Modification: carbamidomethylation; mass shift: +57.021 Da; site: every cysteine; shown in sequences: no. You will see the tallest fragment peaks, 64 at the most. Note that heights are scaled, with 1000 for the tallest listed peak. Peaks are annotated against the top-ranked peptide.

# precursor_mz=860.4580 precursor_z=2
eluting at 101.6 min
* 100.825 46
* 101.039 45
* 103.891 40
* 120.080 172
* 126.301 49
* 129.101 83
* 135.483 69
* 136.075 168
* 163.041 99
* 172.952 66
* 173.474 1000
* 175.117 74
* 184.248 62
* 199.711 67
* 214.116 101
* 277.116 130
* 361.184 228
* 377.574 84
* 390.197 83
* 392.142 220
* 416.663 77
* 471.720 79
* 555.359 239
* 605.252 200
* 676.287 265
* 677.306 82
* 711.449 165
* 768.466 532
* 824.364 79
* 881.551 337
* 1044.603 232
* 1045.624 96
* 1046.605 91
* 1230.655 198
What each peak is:
ion	m/z
y1 +R	175.117
y5	555.359
y7 +GV	711.449
y8 +G	768.466
y9 +I	881.551
y10 +Y	1044.603
b2 +(carb)-GL	214.116
b3 +F	361.184
b5 +ED	605.252
b6 +A	676.287
internal FE	277.116
internal LFE	390.197
internal FED	392.142
imm(F)	120.080
imm(Y)	136.075
Candidate peptides:
  (carb)-GLFEDAYIGGVPLAVR, highly likely, 90%
Modified residues: carbamylation on the N-terminus; Molecular formula: C79H122N20O23; Precursor error: +1.3 ppm; Source protein: Laminin subunit alpha-3 (H4Q32_000434, A0ABQ8LKR2); Location: 878-893; Stretches of unproven order: G1-L2, E4-D5, G10-V11, P12-V15

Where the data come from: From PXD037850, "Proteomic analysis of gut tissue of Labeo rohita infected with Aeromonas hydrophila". This one is from Labeo rohita. Sample conditions: material: intestine tissue; treatment: vehicle (PBS injection); time: 48 hours post infection. The peptides result from digestion with trypsin. For these measurements the instrument was Orbitrap Fusion and fragmentation was done by HCD.